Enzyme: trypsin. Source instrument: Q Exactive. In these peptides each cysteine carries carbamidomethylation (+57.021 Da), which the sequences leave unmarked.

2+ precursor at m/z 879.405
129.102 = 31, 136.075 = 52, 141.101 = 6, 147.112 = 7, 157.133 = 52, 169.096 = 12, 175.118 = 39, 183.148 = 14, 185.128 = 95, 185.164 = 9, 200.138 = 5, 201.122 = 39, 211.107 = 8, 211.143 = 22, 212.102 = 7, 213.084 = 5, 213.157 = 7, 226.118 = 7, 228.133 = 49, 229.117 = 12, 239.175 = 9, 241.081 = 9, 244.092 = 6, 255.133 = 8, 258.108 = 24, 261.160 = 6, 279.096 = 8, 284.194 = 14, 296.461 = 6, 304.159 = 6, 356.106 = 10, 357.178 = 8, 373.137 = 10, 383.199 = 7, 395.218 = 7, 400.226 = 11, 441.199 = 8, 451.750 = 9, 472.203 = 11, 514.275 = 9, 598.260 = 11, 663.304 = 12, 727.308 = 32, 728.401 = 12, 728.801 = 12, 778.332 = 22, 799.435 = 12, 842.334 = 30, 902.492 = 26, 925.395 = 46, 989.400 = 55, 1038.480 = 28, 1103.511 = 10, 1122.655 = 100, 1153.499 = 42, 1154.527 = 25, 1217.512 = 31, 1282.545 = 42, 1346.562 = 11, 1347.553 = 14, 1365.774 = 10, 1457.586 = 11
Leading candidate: ALVQEDIFDEFM[Oxidation]ER, probability 99%
PTMs: oxidation on M12
Calculated monoisotopic mass: 1756.7978 Da
Bond coverage: 10 of 13
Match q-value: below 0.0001
Fragment assignments: 157.133 (a_2), 175.118 (y_1), 185.128 (b_2), 284.194 (b_3), 304.159 (y_2), 357.178 (internal-VQE), 373.137 (internal-QED), 472.203 (internal-VQED), 598.260 (y_4), 663.304 (y_5-CH4SO), 727.308 (y_5), 728.801 (y_11-H2O²⁺), 778.332 (y_12-H2O²⁺), 842.334 (y_6), 989.400 (y_7), 1038.480 (y_8-CH4SO), 1217.512 (y_9), 1346.562 (y_10), 1457.586 (y_11-NH3)